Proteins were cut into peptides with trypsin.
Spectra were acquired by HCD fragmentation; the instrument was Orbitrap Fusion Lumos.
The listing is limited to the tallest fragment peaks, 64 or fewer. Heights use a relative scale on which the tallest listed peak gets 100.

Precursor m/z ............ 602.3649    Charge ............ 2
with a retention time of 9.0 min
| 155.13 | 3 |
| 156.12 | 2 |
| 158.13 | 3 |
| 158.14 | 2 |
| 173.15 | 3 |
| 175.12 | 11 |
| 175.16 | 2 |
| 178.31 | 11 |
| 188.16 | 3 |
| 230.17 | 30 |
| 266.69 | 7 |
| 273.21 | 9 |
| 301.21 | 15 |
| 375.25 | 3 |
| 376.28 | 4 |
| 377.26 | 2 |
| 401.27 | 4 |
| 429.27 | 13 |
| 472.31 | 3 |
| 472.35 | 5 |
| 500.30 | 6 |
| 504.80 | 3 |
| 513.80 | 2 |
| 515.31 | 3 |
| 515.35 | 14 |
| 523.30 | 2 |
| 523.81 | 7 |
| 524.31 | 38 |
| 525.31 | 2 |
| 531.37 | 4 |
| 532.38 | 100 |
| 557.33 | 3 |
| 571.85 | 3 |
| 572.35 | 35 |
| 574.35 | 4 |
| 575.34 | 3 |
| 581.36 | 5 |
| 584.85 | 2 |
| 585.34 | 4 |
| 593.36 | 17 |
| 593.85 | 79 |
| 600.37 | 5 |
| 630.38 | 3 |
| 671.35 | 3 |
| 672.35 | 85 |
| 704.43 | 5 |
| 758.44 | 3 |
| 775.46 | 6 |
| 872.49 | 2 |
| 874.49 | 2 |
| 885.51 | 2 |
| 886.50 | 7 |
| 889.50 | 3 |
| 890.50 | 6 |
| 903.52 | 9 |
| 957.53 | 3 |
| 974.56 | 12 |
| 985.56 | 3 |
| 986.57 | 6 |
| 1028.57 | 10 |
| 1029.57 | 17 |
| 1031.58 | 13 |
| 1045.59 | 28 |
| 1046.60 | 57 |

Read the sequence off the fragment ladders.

The precursor ion at m/z 602.3649 carries charge 2+, so its neutral mass is 1202.715 Da.

Series: y; read from: C-terminus; start: water plus a proton (19.018):
y1 175.12: +156.10 = R
y2 532.38: +357.26 = K(+229.16)
y4 704.43: +172.05 = a gap that may be D + G (this step gives no order)
y5 775.46: +71.03 = A
y6 903.52: +128.06 = Q
Difference between MH+ and the last y ion: 300.20 = A with the terminal +229.16

With a proton (1.007) as the starting point, the b ladder from the N-terminus reads:
b1 301.21: +300.20 = A with the terminal +229.16
b2 429.27: +128.06 = Q
b3 500.30: +71.03 = A
b4 557.33: +57.03 = G
b5 672.35: +115.02 = D
Last b -> MH+ - H2O (whole peptide): 513.36 = a gap that may be K(+229.16) + R (this step gives no order)

Match: [+229.1629]-AQAGDK[+229.1629]R, calculated mass 1202.714 Da.

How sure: almost certain, 99%
Annotated peaks: 532.38 = y2, 672.35 = b5, 593.85 = parent-NH3^2, 230.17 = tag ion, 593.36 = parent-H2O^2, 301.21 = b1, 515.35 = y2-NH3, 429.27 = b2, 175.12 = y1, 273.21 = a1, 903.52 = y6, 886.50 = y6-NH3, 500.30 = b3, 775.46 = y5, 704.43 = y4, 401.27 = a2, 557.33 = b4, 630.38 = y3-NH3, 472.31 = a3, 758.44 = y5-NH3, 515.31 = b6^2, 885.51 = y6-H2O